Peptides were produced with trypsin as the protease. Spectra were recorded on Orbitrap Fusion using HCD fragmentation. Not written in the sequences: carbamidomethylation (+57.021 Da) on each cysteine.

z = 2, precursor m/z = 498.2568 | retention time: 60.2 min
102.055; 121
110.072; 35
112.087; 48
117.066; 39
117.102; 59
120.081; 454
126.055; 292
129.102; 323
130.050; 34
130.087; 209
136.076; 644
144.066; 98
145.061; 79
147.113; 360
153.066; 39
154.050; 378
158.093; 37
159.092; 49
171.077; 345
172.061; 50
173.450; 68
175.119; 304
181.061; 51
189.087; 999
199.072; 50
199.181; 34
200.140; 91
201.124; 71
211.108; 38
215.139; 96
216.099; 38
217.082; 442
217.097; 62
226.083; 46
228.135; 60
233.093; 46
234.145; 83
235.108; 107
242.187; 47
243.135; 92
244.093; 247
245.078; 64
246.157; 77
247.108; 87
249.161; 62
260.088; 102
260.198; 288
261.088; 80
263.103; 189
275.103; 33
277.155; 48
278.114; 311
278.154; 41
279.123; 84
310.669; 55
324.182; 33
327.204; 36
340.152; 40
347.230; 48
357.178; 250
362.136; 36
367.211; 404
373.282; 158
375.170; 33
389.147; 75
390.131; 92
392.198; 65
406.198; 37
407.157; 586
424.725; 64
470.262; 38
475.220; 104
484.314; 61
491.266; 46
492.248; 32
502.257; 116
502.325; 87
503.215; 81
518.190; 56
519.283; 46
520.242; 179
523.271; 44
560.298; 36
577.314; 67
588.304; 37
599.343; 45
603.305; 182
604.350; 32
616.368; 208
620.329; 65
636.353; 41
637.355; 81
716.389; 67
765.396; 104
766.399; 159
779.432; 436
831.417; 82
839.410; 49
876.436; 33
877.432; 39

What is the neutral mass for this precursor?
That works out to 994.499 Da: (m/z − 1.00728) × 2.

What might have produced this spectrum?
{"SEYNELLK": "very strong"}

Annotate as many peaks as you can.
y1: 147.11
y2: 260.20
y3: 373.28
y4: 502.33
y5: 616.37
y6: 779.43
b2: 217.08
y1-18: 129.10
y1-17: 130.09
y2-18: 242.19
y4-18: 484.31
y5-17: 599.34
b2-18: 199.07
b3-18: 362.14
a2: 189.09
internal NEL: 357.18
internal EYN-18: 389.15
internal EYN: 407.16
internal NELL: 470.26
internal YNEL: 520.24
immonium E: 102.06
immonium Y: 136.08

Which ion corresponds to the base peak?
The ion observed at m/z 189.087 is a2. It represents the first 2 residues (SE), charge 1+, minus CO.